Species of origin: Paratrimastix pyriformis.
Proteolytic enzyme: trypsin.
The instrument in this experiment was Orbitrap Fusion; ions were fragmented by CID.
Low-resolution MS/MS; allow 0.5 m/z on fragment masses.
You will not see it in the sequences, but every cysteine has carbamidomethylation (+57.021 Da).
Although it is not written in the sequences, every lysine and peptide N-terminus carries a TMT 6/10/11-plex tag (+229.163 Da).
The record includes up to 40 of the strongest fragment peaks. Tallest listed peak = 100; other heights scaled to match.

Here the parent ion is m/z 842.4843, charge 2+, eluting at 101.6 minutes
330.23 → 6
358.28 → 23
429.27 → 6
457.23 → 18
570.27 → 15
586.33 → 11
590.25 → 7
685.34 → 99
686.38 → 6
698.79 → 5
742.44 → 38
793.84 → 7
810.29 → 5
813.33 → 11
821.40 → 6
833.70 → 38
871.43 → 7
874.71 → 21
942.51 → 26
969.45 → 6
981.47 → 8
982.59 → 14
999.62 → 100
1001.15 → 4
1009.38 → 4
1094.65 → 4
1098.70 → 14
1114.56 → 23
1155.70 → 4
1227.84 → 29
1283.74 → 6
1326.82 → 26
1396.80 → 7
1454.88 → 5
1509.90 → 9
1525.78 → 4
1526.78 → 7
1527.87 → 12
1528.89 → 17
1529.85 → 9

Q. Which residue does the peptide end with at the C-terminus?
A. Arginine, R.

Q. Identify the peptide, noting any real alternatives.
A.
1. QVLDQEGVGQLIR, probability 99%

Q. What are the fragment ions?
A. {"586.33": "y5", "742.44": "y7", "871.43": "y8", "999.62": "y9", "1114.56": "y10", "1227.84": "y11", "1326.82": "y12", "358.28": "b1", "457.23": "b2", "570.27": "b3", "813.33": "b5", "942.51": "b6", "1098.70": "b8", "1155.70": "b9", "1283.74": "b10", "1396.80": "b11", "1509.90": "b12", "330.23": "a1", "429.27": "a2", "685.34": "y6 or b4", "982.59": "b7-17 or y9-17", "833.70": "p-18^2"}

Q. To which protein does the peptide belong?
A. Pyruvate, phosphate dikinase (PPDK, A0SNX6), residues 797 to 809.

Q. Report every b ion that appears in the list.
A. b1, b2, b3, b5, b6, b8, b9, b10, b11 and b12.

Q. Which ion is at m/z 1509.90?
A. m/z 1509.90 is assigned as b12, that is, the first 12 residues (QVLDQEGVGQLI), charge 1+.

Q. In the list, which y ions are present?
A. y5, y7, y8, y9, y10, y11 and y12.